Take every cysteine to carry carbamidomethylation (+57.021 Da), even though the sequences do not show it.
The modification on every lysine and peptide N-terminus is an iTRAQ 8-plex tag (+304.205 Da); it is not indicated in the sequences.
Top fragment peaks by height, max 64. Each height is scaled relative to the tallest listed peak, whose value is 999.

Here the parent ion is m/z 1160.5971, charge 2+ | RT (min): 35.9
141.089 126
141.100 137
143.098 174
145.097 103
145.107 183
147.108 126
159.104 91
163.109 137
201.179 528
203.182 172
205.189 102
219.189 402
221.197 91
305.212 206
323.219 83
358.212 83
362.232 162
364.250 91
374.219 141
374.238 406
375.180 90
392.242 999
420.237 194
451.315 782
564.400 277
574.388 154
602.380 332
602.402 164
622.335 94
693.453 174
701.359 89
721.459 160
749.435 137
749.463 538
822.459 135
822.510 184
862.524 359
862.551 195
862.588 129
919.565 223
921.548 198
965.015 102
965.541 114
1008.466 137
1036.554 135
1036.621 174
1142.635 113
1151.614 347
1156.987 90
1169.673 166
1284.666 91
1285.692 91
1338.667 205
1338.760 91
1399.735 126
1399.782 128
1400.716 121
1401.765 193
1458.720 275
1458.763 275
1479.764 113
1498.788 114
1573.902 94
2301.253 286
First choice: SPIFLGSYDDVEEIK
Confidence in the match: very strong
Other candidates: n/a
Mods: only the fixed ones
Molecular formula: C92[13C]14H166N22[15N]2O33
Monoisotopic mass: 2319.2460 Da
Precursor mass error: -28.6 ppm
Intensity explained: 45%
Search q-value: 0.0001
From protein: Fructose-1,6-bisphosphatase, cytosolic (Ahy_A05g021850, A0A444YX51)
Precursor neutral mass: 2319.180 Da
Residues whose order the peaks leave open: P2-I3, S7-Y8
Assigned peaks: whole tag at 305.212; int PIF at 358.212; a1 at 364.250; b1 at 392.242; y1 at 451.315; y2 at 564.400; a3 at 574.388; b3 at 602.380; y3 at 693.453; y9^2 at 701.359; a4 at 721.459; b4 at 749.463; b5 at 862.524; b6 at 919.565; y5 at 921.548; y14^2 at 965.015; y7 at 1151.614; b8 at 1169.673; b9 at 1284.666; y10 at 1458.720; b11 at 1498.788

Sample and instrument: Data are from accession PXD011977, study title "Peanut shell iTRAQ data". The sample comes from Arachis hypogaea. Conditions of this sample: run type: fraction series; material: shell; extract: high-pH reversed-phase peptide fraction; itraq channels: mixed treatment conditions. The digesting enzyme was trypsin. The peptides were measured on TripleTOF 5600.